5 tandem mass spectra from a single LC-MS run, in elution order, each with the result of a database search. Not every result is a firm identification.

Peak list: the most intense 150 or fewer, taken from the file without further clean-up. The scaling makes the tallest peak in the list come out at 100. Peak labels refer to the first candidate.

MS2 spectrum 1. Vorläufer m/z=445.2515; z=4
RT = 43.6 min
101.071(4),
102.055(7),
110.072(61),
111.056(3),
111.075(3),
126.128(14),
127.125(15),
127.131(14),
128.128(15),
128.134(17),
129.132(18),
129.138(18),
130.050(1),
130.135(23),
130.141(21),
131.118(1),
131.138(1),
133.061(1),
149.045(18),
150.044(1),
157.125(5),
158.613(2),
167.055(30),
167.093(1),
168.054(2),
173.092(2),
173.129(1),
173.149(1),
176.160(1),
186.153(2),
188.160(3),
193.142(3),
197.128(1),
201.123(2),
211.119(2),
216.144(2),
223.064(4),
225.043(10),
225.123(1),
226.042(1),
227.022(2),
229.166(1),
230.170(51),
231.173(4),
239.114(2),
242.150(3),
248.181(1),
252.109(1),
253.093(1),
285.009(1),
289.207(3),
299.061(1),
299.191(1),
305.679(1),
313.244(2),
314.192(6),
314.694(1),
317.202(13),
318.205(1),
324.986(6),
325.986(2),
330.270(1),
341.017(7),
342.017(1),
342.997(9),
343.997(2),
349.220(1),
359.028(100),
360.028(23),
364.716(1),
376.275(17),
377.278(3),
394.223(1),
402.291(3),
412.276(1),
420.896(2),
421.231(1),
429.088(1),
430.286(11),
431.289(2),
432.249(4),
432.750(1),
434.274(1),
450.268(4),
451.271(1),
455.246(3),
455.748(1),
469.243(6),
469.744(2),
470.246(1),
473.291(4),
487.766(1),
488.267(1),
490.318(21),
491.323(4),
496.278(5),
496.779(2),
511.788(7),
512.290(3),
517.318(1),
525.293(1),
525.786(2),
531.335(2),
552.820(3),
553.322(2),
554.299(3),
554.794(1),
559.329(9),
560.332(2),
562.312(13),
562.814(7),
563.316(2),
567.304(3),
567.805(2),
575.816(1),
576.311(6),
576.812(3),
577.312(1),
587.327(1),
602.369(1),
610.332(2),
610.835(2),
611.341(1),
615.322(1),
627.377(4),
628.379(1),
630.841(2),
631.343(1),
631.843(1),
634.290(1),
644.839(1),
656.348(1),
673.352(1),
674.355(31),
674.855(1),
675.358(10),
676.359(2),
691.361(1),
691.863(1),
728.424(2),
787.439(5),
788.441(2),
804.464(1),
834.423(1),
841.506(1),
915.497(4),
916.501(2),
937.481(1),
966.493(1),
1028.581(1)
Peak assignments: -
Proposed peptide: unknown

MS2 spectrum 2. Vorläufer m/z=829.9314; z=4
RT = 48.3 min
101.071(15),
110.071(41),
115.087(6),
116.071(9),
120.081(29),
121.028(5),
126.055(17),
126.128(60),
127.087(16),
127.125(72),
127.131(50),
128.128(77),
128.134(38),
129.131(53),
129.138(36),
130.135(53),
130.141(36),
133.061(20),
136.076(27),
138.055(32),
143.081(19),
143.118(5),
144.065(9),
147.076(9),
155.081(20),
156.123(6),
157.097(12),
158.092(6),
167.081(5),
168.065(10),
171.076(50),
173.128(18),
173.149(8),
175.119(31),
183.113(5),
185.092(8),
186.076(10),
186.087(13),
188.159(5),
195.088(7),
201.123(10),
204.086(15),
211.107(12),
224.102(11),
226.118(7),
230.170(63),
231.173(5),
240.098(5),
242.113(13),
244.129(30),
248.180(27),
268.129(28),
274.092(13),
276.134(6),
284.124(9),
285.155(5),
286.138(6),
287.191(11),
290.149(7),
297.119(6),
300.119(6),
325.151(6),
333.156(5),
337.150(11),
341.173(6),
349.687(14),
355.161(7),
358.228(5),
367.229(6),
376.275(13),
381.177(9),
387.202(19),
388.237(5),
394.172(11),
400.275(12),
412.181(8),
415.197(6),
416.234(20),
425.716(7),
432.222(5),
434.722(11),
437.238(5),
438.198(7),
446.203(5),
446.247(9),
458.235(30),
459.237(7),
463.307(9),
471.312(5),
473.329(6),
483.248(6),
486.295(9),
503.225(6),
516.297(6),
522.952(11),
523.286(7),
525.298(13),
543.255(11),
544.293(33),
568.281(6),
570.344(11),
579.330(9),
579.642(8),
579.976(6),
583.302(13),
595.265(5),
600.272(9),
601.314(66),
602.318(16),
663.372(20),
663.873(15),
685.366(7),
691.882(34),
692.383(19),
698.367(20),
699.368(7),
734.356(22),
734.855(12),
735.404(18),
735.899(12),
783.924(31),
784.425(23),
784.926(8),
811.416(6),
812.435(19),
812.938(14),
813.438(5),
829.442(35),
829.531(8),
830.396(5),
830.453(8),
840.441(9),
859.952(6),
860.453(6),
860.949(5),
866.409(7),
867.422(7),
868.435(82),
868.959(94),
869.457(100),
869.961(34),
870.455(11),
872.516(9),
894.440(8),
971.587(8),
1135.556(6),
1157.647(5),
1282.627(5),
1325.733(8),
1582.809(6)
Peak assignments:
mz,ion
101.071,imm(Q)
120.081,imm(F)
126.128,tag reporter
127.087,int GP-CO
127.125,tag reporter
127.131,tag reporter
128.128,tag reporter
128.134,tag reporter
129.131,tag reporter
129.138,tag reporter
130.135,tag reporter
130.141,tag reporter
143.081,int P[+15.9949]G-CO
155.081,int GP
157.097,int VG
158.092,y1-NH3
167.081,int PS-H2O
171.076,int P[+15.9949]G
175.119,y1
183.113,int PP[+15.9949]-CO
185.092,int PS
186.087,int QG
211.107,int PP[+15.9949]
224.102,int GPS-H2O
226.118,int GPA
230.170,intact tag
231.173,intact tag M+1
242.113,int GPS
268.129,int GPP[+15.9949]
276.134,int FQ
284.124,int PGE
286.138,int GEV
287.191,b1
325.151,int GPP[+15.9949]G
333.156,int GFQ
355.161,int P[+15.9949]GPS
381.177,int P[+15.9949]GPP[+15.9949]
388.237,a2
412.181,int EQGP
415.197,int PP[+15.9949]GF
416.234,b2
438.198,int P[+15.9949]GPP[+15.9949]G
446.203,int P[+15.9949]GFQ
458.235,y4
459.237,y4 M+1
486.295,y7(2+)
503.225,int P[+15.9949]GFQG
516.297,a3
522.952,y14(3+)
523.286,y14(3+) M+1
543.255,int PP[+15.9949]GFQ
544.293,b3
579.330,y9(2+)
579.642,y16(3+)
579.976,y16(3+) M+1
583.302,b4-H2O
601.314,b4
602.318,b4 M+1
663.372,y11(2+)
663.873,y11(2+) M+1
691.882,y12(2+)
692.383,y12(2+) M+1
698.367,b5
699.368,b5 M+1
735.404,y13(2+)
735.899,y13(2+) M+1
783.924,y14(2+)
784.425,y14(2+) M+1
784.926,y14(2+) M+2
811.416,b6
812.435,y15(2+)
812.938,y15(2+) M+1
813.438,y15(2+) M+2
840.441,a7
859.952,y16-H2O(2+)
860.453,y16-H2O(2+) M+1
860.949,y16-H2O(2+) M+2
868.435,b7
868.959,y16(2+)
869.457,y16(2+) M+1
869.961,y16(2+) M+2
870.455,y16(2+) M+3
872.516,y6
971.587,y7
1135.556,b10
1157.647,y9
1282.627,b11
1325.733,y11
Proposed peptide: [+229.1629]-GEQGPP[+15.9949]GPP[+15.9949]GFQGLP[+15.9949]GPSGPAGEVGK[+229.1629]PGER 75%

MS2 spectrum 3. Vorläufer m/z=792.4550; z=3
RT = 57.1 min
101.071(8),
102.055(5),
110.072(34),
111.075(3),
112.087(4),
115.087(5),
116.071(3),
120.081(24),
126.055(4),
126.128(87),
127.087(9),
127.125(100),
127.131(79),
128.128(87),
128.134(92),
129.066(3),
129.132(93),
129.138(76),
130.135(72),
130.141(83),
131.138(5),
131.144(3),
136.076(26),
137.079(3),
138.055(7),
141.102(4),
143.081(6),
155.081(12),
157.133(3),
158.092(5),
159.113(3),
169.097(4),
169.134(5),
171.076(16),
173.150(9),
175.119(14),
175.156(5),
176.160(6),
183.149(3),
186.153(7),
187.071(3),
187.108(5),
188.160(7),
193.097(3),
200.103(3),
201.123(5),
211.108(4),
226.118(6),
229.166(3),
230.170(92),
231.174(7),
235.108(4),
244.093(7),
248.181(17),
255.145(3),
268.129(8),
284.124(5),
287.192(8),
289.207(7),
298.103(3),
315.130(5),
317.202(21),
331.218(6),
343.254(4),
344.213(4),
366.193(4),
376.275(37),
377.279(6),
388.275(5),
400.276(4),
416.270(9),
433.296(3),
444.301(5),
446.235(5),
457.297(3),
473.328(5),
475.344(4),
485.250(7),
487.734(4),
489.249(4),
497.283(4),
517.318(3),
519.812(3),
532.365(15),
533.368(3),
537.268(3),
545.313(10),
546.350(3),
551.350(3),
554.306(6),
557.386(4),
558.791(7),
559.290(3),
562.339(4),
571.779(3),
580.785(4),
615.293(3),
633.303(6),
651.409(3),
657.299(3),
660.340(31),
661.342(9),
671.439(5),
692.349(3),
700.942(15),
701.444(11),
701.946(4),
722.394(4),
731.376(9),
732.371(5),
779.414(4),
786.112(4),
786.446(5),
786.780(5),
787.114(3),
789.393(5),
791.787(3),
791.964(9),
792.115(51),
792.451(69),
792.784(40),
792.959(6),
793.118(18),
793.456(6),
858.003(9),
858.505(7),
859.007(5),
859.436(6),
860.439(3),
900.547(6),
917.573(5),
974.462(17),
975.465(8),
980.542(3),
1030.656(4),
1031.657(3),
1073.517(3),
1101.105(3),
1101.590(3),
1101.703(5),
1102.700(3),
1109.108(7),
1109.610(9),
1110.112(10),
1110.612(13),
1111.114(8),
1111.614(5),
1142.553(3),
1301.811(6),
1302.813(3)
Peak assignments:
mz,ion
101.071,imm(Q)
102.055,imm(E)
112.087,imm(R-NH3)
126.128,tag reporter
127.125,tag reporter
127.131,tag reporter
128.128,tag reporter
128.134,tag reporter
129.132,tag reporter
129.138,tag reporter
130.135,tag reporter
130.141,tag reporter
131.138,tag reporter
131.144,tag reporter
230.170,intact tag
231.174,intact tag M+1
289.207,a1
315.130,int DAQ
317.202,b1
376.275,y1
377.279,y1 M+1
388.275,a2
416.270,b2
475.344,y2
517.318,a3
532.365,y3
533.368,y3 M+1
545.313,b3
551.350,y8(2+)
651.409,y10(2+)
660.340,b4
661.342,b4 M+1
671.439,y4-NH3
700.942,y11(2+)
701.444,y11(2+) M+1
701.946,y11(2+) M+2
731.376,b5
786.112,precursor-H2O(3+)
786.446,precursor-H2O(3+) M+1
786.780,precursor-H2O(3+) M+2
787.114,precursor-H2O(3+) M+3
792.115,precursor(3+)
792.451,precursor(3+) M+1
792.784,precursor(3+) M+2
793.118,precursor(3+) M+3
858.003,y14(2+)
858.505,y14(2+) M+1
859.007,y14(2+) M+2
859.436,b6
860.439,b6 M+1
900.547,y6-NH3
917.573,y6
974.462,b7
975.465,b7 M+1
1030.656,y7
1031.657,y7 M+1
1101.703,y8
1102.700,y8 M+1
1142.553,b9-H2O
1301.811,y10
1302.813,y10 M+1
Proposed peptide: [+229.1629]-SVEDAQDVSLALTQRGVK[+229.1629] via the M+1 peak 90%

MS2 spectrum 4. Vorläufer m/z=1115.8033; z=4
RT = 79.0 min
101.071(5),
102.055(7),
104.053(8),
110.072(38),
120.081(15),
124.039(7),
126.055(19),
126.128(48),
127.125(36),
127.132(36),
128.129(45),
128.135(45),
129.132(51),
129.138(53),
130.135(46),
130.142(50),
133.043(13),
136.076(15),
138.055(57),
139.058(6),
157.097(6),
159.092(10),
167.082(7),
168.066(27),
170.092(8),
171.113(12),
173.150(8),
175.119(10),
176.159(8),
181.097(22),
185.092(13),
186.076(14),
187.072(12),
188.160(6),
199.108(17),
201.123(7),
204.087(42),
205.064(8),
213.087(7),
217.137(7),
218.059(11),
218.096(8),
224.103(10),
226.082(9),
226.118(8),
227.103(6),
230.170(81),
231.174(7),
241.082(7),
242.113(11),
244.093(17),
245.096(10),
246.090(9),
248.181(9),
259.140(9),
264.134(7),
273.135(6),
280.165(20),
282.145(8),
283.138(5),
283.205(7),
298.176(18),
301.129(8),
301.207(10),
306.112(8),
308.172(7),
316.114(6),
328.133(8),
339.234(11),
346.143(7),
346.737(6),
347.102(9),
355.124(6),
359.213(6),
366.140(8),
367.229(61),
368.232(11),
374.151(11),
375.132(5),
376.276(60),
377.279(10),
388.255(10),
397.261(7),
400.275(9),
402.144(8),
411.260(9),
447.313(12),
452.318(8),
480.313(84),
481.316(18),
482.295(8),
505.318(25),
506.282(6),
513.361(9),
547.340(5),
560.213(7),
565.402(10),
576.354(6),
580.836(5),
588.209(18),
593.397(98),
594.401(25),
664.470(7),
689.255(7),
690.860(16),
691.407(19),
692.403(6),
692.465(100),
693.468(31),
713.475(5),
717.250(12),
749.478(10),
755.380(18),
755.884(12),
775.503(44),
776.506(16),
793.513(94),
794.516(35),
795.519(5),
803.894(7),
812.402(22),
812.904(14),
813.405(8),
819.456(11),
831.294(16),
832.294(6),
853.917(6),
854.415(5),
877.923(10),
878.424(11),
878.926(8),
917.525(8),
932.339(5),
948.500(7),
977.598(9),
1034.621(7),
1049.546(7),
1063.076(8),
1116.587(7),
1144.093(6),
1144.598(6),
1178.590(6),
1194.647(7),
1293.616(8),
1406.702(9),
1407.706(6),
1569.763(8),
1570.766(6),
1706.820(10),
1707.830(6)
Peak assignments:
mz,ion
101.071,imm(Q)
102.055,imm(E)
104.053,imm(M)
110.072,imm(H)
126.128,tag reporter
127.125,tag reporter
127.132,tag reporter
128.129,tag reporter
128.135,tag reporter
129.132,tag reporter
129.138,tag reporter
130.135,tag reporter
130.142,tag reporter
133.043,imm(C(cam))
136.076,imm(Y)
157.097,int PS-CO
159.092,imm(W)
167.082,int PS-H2O
171.113,int IG
181.097,int TP-H2O
185.092,int PS
187.072,int GE
199.108,int TP
201.123,int VT
218.059,int GC[+57.0215]
224.103,int PSG-H2O
230.170,intact tag
231.174,intact tag M+1
242.113,int PSG
244.093,int Q[+0.9840]N
273.135,int HY-CO
280.165,int VTP-H2O
298.176,int VTP
301.129,int HY
308.172,int AVH
316.114,int GEQ[+0.9840]
339.234,a1
346.737,b4(2+)
347.102,int C[+57.0215]GE
367.229,b1
368.232,b1 M+1
376.276,y1
377.279,y1 M+1
388.255,b5-H2O(2+)
397.261,b5(2+)
402.144,int PSGC[+57.0215]
411.260,int IVTP
452.318,a2
480.313,b2
481.316,b2 M+1
482.295,int PTVIA
505.318,y2
565.402,a3
588.209,int PSGC[+57.0215]GE
593.397,b3
594.401,b3 M+1
664.470,a4
690.860,b11(2+)
692.465,b4
693.468,b4 M+1
755.380,b12(2+)
755.884,b12(2+) M+1
775.503,b5-H2O
776.506,b5-H2O M+1
793.513,b5
794.516,b5 M+1
795.519,b5 M+2
803.894,b13-NH3(2+)
812.402,b13(2+)
812.904,b13(2+) M+1
813.405,b13(2+) M+2
819.456,y4
853.917,y11(2+)
854.415,y11(2+) M+1
948.500,y5
977.598,b7
1034.621,b8
1049.546,y6
1144.093,y17(2+)
1144.598,y17(2+) M+1
1178.590,y7
1194.647,b9
1293.616,y8
1406.702,y9
1407.706,y9 M+1
1569.763,y10
1570.766,y10 M+1
1706.820,y11
1707.830,y11 M+1
Proposed peptide: [+229.1629]-HLIVTPSGC[+57.0215]GEQ[+0.9840]NM[+15.9949]IGMTPTVIAVHYLDETEQWEK[+229.1629] via the M+1 peak 65%; alternatively [+229.1629]-HLIVTPSGC[+57.0215]GEQN[+0.9840]M[+15.9949]IGMTPTVIAVHYLDETEQWEK[+229.1629] via the M+1 peak 15%

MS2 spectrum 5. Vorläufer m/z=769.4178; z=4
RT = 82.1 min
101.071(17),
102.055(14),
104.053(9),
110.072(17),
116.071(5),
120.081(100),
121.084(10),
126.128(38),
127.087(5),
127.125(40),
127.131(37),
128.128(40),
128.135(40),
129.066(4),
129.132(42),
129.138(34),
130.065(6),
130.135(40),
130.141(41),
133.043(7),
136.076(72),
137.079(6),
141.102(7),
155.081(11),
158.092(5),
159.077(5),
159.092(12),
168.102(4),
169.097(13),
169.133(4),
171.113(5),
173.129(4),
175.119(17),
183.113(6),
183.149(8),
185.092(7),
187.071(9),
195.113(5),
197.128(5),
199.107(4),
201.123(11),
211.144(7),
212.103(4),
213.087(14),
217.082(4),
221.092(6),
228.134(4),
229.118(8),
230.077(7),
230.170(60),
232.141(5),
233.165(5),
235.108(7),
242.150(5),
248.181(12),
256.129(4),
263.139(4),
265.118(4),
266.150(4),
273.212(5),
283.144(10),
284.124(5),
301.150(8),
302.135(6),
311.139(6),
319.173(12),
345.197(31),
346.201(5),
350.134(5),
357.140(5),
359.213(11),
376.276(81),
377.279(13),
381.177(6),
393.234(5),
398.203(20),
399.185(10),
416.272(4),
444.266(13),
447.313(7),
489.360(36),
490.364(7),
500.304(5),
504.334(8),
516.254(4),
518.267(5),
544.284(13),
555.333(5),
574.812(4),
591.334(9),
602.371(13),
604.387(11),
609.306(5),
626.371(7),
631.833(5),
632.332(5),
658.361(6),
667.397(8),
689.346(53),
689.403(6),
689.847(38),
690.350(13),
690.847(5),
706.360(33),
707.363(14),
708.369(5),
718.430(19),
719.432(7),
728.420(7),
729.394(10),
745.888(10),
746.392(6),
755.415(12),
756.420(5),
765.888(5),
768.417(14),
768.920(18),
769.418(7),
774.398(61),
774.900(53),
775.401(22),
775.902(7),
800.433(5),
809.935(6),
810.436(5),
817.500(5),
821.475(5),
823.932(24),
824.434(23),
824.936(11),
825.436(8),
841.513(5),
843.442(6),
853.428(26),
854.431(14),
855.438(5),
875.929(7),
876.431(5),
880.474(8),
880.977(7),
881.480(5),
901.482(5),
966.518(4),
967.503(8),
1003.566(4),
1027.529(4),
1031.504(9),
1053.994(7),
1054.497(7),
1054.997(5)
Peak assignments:
mz,ion
102.055,imm(E)
120.081,imm(F)
121.084,imm(F) M+1
126.128,tag reporter
127.125,tag reporter
127.131,tag reporter
128.128,tag reporter
128.135,tag reporter
129.132,tag reporter
129.138,tag reporter
130.135,tag reporter
130.141,tag reporter
136.076,imm(Y)
137.079,imm(Y) M+1
159.077,int GE-CO
171.113,int IG
187.071,int GE
201.123,int DI-CO
221.092,int YG
228.134,int LN
229.118,int DI
230.077,int ND
230.170,intact tag
263.139,int YV
283.144,int FY-CO
311.139,int FY
350.134,int YGE
359.213,b1
376.276,y1
377.279,y1 M+1
489.360,y2
490.364,y2 M+1
518.267,b6(2+)
574.812,b7(2+)
604.387,y3
631.833,b8(2+)
632.332,b8(2+) M+1
689.346,b9(2+)
689.847,b9(2+) M+1
690.350,b9(2+) M+2
690.847,b9(2+) M+3
718.430,y4
719.432,y4 M+1
745.888,b10(2+)
746.392,b10(2+) M+1
765.888,b11-NH3(2+)
774.398,b11(2+)
774.900,b11(2+) M+1
775.401,b11(2+) M+2
775.902,b11(2+) M+3
817.500,y5
823.932,b12(2+)
824.434,b12(2+) M+1
824.936,b12(2+) M+2
825.436,b12(2+) M+3
880.474,b13(2+)
880.977,b13(2+) M+1
881.480,b13(2+) M+2
1003.566,y7
Proposed peptide: [+229.1629]-EREEYVLNDIGVIFYGEVNDIK[+229.1629] via the M+2 peak 99%

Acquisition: Sample organism: Homo sapiens. Recorded for this sample: run type: fraction series; material: corneal stroma tissue (surgical lenticule); clinical group: myopia; tmt channels: low myopia (3 pools) and high myopia (3 pools); fraction: fraction 8. Digestion protease: trypsin. The mass spectrometer used was Q Exactive, with HCD as the fragmentation method.